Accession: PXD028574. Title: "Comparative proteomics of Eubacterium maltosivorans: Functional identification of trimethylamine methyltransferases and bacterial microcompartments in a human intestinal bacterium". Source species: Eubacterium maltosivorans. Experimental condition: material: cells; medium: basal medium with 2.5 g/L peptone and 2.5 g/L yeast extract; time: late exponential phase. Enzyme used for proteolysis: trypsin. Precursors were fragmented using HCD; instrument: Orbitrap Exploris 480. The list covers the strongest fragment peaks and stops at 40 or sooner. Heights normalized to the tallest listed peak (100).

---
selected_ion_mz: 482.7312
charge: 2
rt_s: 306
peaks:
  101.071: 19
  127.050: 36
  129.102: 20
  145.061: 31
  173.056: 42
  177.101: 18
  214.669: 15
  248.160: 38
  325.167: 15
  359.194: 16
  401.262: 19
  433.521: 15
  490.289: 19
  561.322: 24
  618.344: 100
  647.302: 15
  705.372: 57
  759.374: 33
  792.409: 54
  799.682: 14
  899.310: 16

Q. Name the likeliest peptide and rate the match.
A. GDSSGALETK (confidence 99%)

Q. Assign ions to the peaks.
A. [(618.344, "y6"), (705.372, "y7"), (792.409, "y8"), (173.056, "b2"), (248.160, "y2"), (145.061, "a2"), (561.322, "y5"), (129.102, "y1-18"), (490.289, "y4"), (359.194, "y3-18")]

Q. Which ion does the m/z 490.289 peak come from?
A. Ion: y4. m/z: 490.289. Corresponds to the last 4 residues (LETK), charge 1+.

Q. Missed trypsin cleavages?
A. Missed cleavages: none.